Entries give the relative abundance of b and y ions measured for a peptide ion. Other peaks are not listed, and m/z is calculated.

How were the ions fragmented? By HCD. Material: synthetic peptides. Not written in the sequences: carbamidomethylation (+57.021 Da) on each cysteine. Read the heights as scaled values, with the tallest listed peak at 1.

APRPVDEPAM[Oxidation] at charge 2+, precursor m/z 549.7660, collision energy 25
• 166.053 — 0.838 "y1";
• 169.097 — 0.039 "b2";
• 237.090 — 0.121 "y2";
• 318.677 — 0.005 "b6(2+)";
• 325.198 — 0.122 "b3";
• 334.143 — 0.855 "y3";
• 383.198 — 0.052 "b7(2+)";
• 422.251 — 0.003 "b4";
• 431.725 — 0.193 "b8(2+)";
• 463.186 — 0.044 "y4";
• 467.243 — 0.116 "b9(2+)";
• 514.247 — 0.033 "y9(2+)";
• 521.319 — 0.078 "b5";
• 578.213 — 0.015 "y5";
• 636.346 — 0.200 "b6";
• 765.389 — 1.000 "b7";
• 774.334 — 0.075 "y7";
• 862.442 — 0.051 "b8";
• 930.435 — 0.012 "y8";
• 933.479 — 0.737 "b9";
• 1027.488 — 0.004 "y9"

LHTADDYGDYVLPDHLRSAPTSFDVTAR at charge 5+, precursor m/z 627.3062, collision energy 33
• 175.119 — 0.239 "y1";
• 223.640 — 0.022 "y4(2+)";
• 246.156 — 0.105 "y2";
• 251.150 — 0.607 "b2";
• 269.635 — 0.019 "b5(2+)";
• 327.148 — 0.020 "b6(2+)";
• 347.204 — 0.539 "y3";
• 352.198 — 0.153 "b3";
• 354.687 — 0.029 "y6(2+)";
• 408.680 — 0.039 "b7(2+)";
• 423.235 — 0.056 "b4";
• 437.190 — 0.052 "b8(2+)";
• 446.272 — 0.498 "y4";
• 474.256 — 0.016 "y13(3+)";
• 497.254 — 0.071 "y9(2+)";
• 519.943 — 0.033 "y14(3+)";
• 538.262 — 0.133 "b5";
• 561.299 — 0.572 "y5";
• 590.636 — 0.370 "y16(3+)";
• 628.331 — 0.717 "y17(3+)";
• 653.289 — 0.780 "b6";
• 661.353 — 0.068 "y18(3+)";
• 708.367 — 0.142 "y6";
• 710.881 — 0.113 "y13(2+)";
• 715.708 — 0.039 "y19(3+)";
• 779.410 — 0.353 "y14(2+)";
• 795.400 — 0.114 "y7";
• 816.352 — 0.109 "b7";
• 836.924 — 0.103 "y15(2+)";
• 873.374 — 0.063 "b8";
• 885.450 — 1.000 "y16(2+)";
• 896.447 — 0.070 "y8";
• 941.992 — 0.298 "y17(2+)";
• 988.401 — 0.164 "b9";
• 991.526 — 0.115 "y18(2+)";
• 993.500 — 0.065 "y9";
• 1151.464 — 0.036 "b10";
• 1250.532 — 0.032 "b11"

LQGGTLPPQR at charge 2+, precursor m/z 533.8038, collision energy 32
• 175.119 — 0.060 "y1";
• 242.150 — 0.224 "b2";
• 299.171 — 0.037 "b3";
• 303.178 — 0.006 "y2";
• 400.230 — 0.085 "y3";
• 457.241 — 0.017 "b5";
• 477.262 — 0.018 "y9(2+)";
• 497.283 — 0.579 "y4";
• 610.367 — 0.112 "y5";
• 711.415 — 0.049 "y6";
• 768.436 — 0.093 "y7";
• 825.458 — 1.000 "y8";
• 953.516 — 0.019 "y9"

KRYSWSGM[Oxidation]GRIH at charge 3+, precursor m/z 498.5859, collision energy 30
• 156.077 — 1.000 "y1";
• 241.645 — 0.017 "y4(2+)";
• 269.161 — 0.040 "y2";
• 285.203 — 0.014 "b2";
• 315.163 — 0.072 "y5(2+)";
• 343.674 — 0.221 "y6(2+)";
• 361.193 — 0.147 "b5(2+)";
• 387.190 — 0.147 "y7(2+)";
• 425.262 — 0.021 "y3";
• 433.219 — 0.113 "b7(2+)";
• 480.229 — 0.044 "y8(2+)";
• 482.283 — 0.302 "y4";
• 506.737 — 0.036 "b8(2+)";
• 535.299 — 0.049 "b4";
• 613.298 — 0.182 "b10(2+)";
• 629.319 — 0.114 "y5";
• 669.840 — 0.177 "b11(2+)";
• 683.328 — 0.175 "y11(2+)";
• 686.340 — 0.300 "y6";
• 721.378 — 0.084 "b5";
• 773.372 — 0.132 "y7";
• 808.410 — 0.047 "b6";
• 865.432 — 0.050 "b7"

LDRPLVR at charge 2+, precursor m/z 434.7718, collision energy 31
• 175.119 — 0.432 "y1";
• 229.118 — 0.055 "b2";
• 242.666 — 0.023 "y4(2+)";
• 274.187 — 0.022 "y2";
• 298.182 — 0.012 "b5(2+)";
• 320.716 — 1.000 "y5(2+)";
• 347.716 — 0.007 "b6(2+)";
• 378.230 — 0.050 "y6(2+)";
• 385.219 — 0.164 "b3";
• 387.271 — 0.024 "y3";
• 482.272 — 0.010 "b4";
• 484.324 — 0.501 "y4";
• 595.356 — 0.163 "b5";
• 640.425 — 0.002 "y5";
• 694.425 — 0.174 "b6";
• 755.452 — 0.003 "y6"

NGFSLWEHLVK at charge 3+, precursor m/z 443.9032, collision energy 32
• 147.113 — 0.578 "y1";
• 172.072 — 0.318 "b2";
• 246.181 — 0.242 "y2";
• 248.666 — 0.120 "y4(2+)";
• 313.187 — 0.033 "y5(2+)";
• 319.140 — 0.148 "b3";
• 359.265 — 0.246 "y3";
• 406.227 — 0.595 "y6(2+)";
• 462.769 — 0.396 "y7(2+)";
• 496.324 — 0.453 "y4";
• 506.285 — 0.534 "y8(2+)";
• 579.819 — 0.039 "y9(2+)";
• 608.330 — 0.059 "y10(2+)";
• 625.367 — 0.561 "y5";
• 811.446 — 1.000 "y6";
• 924.530 — 0.113 "y7";
• 1011.562 — 0.135 "y8"

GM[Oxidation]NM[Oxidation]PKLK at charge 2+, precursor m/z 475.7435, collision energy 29
• 147.113 — 1.000 "y1";
• 205.064 — 0.358 "b2";
• 260.197 — 0.394 "y2";
• 319.107 — 0.167 "b3";
• 373.715 — 0.116 "y6(2+)";
• 447.233 — 0.396 "y7(2+)";
• 485.345 — 0.828 "y4";
• 632.380 — 0.126 "y5";
• 746.423 — 0.849 "y6"

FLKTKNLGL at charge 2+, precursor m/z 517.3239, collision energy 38
• 132.102 — 0.706 "y1";
• 189.123 — 0.357 "y2";
• 261.160 — 0.253 "b2";
• 302.207 — 0.051 "y3";
• 387.248 — 0.185 "y7(2+)";
• 416.250 — 0.111 "y4";
• 451.777 — 0.049 "b8(2+)";
• 490.302 — 0.102 "b4";
• 544.345 — 0.329 "y5";
• 645.393 — 0.726 "y6";
• 732.440 — 0.102 "b6";
• 773.488 — 1.000 "y7";
• 886.572 — 0.117 "y8"